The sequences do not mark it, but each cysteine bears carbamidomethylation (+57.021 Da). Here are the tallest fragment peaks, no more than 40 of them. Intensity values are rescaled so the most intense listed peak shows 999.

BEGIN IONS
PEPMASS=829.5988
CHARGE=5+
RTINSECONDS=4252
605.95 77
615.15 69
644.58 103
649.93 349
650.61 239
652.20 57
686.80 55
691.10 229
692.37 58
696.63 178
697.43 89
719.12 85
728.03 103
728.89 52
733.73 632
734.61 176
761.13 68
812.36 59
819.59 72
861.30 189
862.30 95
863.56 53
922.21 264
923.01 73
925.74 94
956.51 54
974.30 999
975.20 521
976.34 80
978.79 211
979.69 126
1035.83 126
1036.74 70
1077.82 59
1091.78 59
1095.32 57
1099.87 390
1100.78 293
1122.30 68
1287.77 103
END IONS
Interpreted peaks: 761.13 [y12++], 861.30 [y14++], 925.74 [y15++], 974.30 [y16++], 1095.32 [y18++], 922.21 [b16++], 978.79 [b17++], 1035.83 [b18++], 1099.87 [b19++], 733.73 [b19+++]
What it could be: {"STVHDQEHIMEHLEGVINQPEAEMSPQELQLHYFK": "90%"}
Modifications: none
Elemental formula: C181H275N49O59S2
Monoisotopic mass: 4142.9466 Da
Mass error: +2.7 ppm
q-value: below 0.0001
Taxon: Rattus norvegicus
Neutral mass: 4142.958 Da
Residues the ladder does not order: S1-V16, A22-E23, M24-K35

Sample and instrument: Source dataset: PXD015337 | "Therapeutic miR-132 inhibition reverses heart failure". Sample organism: Rattus norvegicus. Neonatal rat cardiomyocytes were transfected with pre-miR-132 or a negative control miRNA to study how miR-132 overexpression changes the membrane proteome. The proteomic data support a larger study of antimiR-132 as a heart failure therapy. Conditions of this sample: material: neonatal rat cardiomyocytes, membrane protein fraction. Protein digestion was performed with trypsin. Acquired on Orbitrap Fusion Lumos. Fragment masses are of low resolution, good to about 0.5 m/z.